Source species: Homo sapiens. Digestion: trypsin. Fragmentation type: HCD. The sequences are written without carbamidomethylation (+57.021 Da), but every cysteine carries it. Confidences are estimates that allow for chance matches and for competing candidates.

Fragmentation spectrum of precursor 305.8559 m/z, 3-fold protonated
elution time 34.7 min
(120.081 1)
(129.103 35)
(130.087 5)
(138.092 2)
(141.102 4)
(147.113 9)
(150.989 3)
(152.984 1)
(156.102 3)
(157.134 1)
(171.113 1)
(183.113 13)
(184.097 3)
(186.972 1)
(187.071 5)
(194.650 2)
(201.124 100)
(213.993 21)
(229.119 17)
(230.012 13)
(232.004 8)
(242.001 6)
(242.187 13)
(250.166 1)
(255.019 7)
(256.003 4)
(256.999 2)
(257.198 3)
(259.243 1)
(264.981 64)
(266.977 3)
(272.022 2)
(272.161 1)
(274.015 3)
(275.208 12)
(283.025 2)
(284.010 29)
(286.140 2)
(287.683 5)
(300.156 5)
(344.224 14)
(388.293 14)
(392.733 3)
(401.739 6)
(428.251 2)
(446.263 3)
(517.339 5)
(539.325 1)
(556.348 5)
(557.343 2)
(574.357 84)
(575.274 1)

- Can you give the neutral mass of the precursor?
  914.546 Da, obtained as 3 × (m/z − 1.00728).

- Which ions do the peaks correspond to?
  129.103 = y1-H2O, 130.087 = y1-NH3, 147.113 = y1, 171.113 = int. LG, 187.071 = int. GE, 194.650 = y3^2, 201.124 = a2, 229.119 = b2, 242.187 = int. LK, 250.166 = y4-H2O^2, 257.198 = y2-H2O, 275.208 = y2, 286.140 = int. DLG, 287.683 = y5^2, 300.156 = int. LGE, 344.224 = y6^2, 388.293 = y3, 392.733 = y7-H2O^2, 401.739 = y7^2, 428.251 = int. GELK, 517.339 = y4, 556.348 = y5-H2O, 574.357 = y5

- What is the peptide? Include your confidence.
  LDLGELKK [98%]

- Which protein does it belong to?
  Leucine-rich repeat-containing protein 4 (LRRC4, Q9HBW1), residues 176 to 183; it is shared, with other genes numbering 1.

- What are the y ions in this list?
  y1, y2, y3, y4, y5, y6 and y7.

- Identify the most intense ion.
  The m/z 201.124 peak is a2, meaning the first 2 residues (LD), charge 1+, minus CO.